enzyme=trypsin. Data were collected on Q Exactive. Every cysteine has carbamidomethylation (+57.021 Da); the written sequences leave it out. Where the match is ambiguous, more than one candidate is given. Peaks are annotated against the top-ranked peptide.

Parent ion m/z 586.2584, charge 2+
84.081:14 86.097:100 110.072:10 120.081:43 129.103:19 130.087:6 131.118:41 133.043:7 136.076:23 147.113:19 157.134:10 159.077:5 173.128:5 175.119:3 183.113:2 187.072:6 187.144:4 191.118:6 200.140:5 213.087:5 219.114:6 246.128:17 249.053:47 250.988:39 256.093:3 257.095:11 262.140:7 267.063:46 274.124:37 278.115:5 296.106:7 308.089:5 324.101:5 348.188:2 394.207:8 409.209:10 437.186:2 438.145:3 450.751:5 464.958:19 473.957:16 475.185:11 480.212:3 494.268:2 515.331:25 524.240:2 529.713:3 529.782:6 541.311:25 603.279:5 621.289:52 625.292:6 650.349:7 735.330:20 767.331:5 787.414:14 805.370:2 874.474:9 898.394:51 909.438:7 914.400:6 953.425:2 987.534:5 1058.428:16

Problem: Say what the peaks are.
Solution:
* 84.081 = immonium K-17
* 86.097 = immonium L/I
* 120.081 = immonium F
* 129.103 = y1-18
* 130.087 = y1-17
* 133.043 = immonium C(cam)
* 136.076 = immonium Y
* 147.113 = y1
* 213.087 = int. PD
* 246.128 = a2
* 262.140 = y2
* 274.124 = b2
* 278.115 = int. YN
* 296.106 = int. CY-28
* 324.101 = int. CY
* 409.209 = y3
* 437.186 = b3
* 438.145 = int. CYN
* 475.185 = int. PDFD
* 524.240 = y4
* 529.713 = y8^2
* 603.279 = y5-18
* 621.289 = y5
* 735.330 = y6
* 898.394 = y7
* 1058.428 = y8

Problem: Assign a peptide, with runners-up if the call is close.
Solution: LCYNPDFDK
Estimated confidence: 0.99

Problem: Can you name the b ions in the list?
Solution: b2 and b3.

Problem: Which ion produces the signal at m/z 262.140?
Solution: The signal at m/z 262.140 is annotated y2: the last 2 residues (DK), charge 1+.